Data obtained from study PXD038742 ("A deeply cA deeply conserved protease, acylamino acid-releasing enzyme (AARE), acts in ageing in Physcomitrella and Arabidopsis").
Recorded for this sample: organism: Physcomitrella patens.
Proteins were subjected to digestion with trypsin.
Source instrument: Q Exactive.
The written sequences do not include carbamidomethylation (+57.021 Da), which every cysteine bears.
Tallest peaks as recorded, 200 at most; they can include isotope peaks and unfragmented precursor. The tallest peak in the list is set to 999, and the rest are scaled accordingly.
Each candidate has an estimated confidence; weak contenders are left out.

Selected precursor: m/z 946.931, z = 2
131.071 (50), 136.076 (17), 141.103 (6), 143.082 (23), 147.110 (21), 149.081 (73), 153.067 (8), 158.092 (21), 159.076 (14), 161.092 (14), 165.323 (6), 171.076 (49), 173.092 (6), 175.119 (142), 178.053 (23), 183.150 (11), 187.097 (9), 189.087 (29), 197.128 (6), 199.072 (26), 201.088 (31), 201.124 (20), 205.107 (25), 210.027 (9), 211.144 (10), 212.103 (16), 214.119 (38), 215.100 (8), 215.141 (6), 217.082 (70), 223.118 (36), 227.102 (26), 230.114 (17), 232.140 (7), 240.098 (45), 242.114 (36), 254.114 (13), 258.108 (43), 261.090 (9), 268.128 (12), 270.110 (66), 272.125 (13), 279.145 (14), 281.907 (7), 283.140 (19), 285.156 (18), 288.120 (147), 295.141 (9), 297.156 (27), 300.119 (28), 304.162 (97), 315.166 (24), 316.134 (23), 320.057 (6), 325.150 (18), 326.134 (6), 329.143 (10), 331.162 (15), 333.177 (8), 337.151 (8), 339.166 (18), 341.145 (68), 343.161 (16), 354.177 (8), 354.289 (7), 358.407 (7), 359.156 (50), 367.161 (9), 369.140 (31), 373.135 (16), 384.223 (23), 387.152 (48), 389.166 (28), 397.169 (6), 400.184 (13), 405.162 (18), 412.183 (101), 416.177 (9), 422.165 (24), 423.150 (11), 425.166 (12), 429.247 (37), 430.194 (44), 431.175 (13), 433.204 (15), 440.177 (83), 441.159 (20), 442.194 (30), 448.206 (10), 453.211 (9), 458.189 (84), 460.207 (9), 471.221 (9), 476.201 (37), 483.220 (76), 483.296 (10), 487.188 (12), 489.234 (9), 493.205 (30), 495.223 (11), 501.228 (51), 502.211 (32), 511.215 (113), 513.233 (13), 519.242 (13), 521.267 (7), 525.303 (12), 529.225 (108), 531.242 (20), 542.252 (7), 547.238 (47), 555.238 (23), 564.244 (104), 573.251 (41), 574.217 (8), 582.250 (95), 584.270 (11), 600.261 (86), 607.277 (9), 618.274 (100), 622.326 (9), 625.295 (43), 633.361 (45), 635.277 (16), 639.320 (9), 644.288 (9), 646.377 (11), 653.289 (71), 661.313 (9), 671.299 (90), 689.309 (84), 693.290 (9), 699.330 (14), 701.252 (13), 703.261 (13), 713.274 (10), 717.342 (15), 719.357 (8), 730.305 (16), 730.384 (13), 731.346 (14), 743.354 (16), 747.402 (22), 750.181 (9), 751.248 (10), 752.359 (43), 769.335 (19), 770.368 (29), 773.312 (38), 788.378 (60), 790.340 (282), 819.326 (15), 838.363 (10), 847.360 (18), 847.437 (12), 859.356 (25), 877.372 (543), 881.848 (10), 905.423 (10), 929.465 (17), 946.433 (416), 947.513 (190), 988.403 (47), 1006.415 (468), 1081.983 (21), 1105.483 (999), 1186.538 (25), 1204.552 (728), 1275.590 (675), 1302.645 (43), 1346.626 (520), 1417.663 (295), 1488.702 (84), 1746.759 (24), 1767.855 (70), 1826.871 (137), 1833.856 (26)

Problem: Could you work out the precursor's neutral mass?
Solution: Subtract 1.00728 from the m/z and multiply the result by 2: 1891.847 Da.

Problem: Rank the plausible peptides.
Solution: STSEAAAAVVESPEMEER (almost certain)

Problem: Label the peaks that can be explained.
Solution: y9 at 1105.483, y10 at 1204.552, y11 at 1275.590, y7 at 877.372, y12 at 1346.626, y8 at 1006.415, y13 at 1417.663, y6 at 790.340, internal SEA at 288.120, y1 at 175.119, b6-H2O at 529.225, y4 at 564.244, b7 at 618.274, y2 at 304.162, b8-H2O at 671.299, b7-H2O at 600.261, y14 at 1488.702, b5-H2O at 458.189, b8 at 689.309, internal SE at 217.082, internal SEA-H2O at 270.110, b9 at 788.378, internal SEAA at 359.156, b2-H2O at 171.076, b4-H2O at 387.152, b6 at 547.238, y8-H2O at 988.403, b3-H2O at 258.108, internal AAA at 214.119, y6-NH3 at 773.312, b5 at 476.201, internal EA at 201.088, b2 at 189.087, b9-H2O at 770.368, internal TSEA at 389.166, internal SE-H2O at 199.072, internal PE at 227.102, y7-H2O at 859.356, y10-H2O at 1186.538, internal AA at 143.082, y1-NH3 at 158.092, internal AAAA at 285.156, b4 at 405.162, internal EAAA at 343.161, y3 at 433.204, a2 at 161.092, internal EAA at 272.125, a6 at 519.242, internal EAA-H2O at 254.114, internal PEME at 487.188, a5 at 448.206, a8 at 661.313, internal EM at 261.090, y3-NH3 at 416.177, y5 at 693.290, internal EA-CO at 173.092